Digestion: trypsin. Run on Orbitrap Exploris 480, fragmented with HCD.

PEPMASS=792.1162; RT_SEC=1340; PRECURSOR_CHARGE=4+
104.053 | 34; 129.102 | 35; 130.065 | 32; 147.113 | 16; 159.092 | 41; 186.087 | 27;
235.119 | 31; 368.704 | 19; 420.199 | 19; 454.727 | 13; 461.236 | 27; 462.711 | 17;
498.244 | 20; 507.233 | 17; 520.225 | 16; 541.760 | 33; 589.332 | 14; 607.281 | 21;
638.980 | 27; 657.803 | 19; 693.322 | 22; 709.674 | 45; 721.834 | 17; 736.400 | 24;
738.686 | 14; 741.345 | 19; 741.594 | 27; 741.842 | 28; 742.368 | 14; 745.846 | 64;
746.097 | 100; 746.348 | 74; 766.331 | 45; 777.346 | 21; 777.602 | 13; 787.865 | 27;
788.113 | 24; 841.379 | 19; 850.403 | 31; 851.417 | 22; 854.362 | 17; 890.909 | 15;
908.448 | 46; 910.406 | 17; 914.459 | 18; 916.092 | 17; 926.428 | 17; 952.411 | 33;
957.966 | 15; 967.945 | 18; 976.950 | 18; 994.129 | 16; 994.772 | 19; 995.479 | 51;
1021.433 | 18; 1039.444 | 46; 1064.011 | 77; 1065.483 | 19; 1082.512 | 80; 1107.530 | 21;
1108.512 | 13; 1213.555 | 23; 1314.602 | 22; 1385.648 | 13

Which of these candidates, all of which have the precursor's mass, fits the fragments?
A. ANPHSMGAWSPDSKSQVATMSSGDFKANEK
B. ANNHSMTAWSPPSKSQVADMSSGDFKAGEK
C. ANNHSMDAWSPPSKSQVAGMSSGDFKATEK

Answer: A
Matched b and y ions per candidate: 39 for A, 5 for B and 4 for C.

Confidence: 99%
Ion assignments:
104.053	Imm-M
129.102	y1-H2O
147.113	y1
159.092	Imm-W
186.087	b2
235.119	int(PH)
368.704	y6++
420.199	b4
454.727	y8++
461.236	y4
498.244	y9++
507.233	b5
520.225	b10++
541.760	y10++
589.332	y5
607.281	y11++
638.980	y18+++
657.803	y12++
693.322	y13++
709.674	y20+++
736.400	y6
738.686	y21+++
745.846	y28++++
746.097	y28++++ isotope
746.348	y28++++ 2nd isotope
766.331	b8
777.346	b15++
787.865	precursor-NH3++++
788.113	precursor-NH3++++ isotope
841.379	b16++
850.403	y16++
890.909	b17++
908.448	y8
914.459	y17++
916.092	y26+++
926.428	b18++
952.411	b9
957.966	y18++
967.945	b19-H2O++
976.950	b19++
994.129	y28+++
995.479	y9
1021.433	b10-H2O
1039.444	b10
1064.011	y20++
1065.483	y10-NH3
1082.512	y10
1107.530	y21++
1213.555	y11
1314.602	y12
1385.648	y13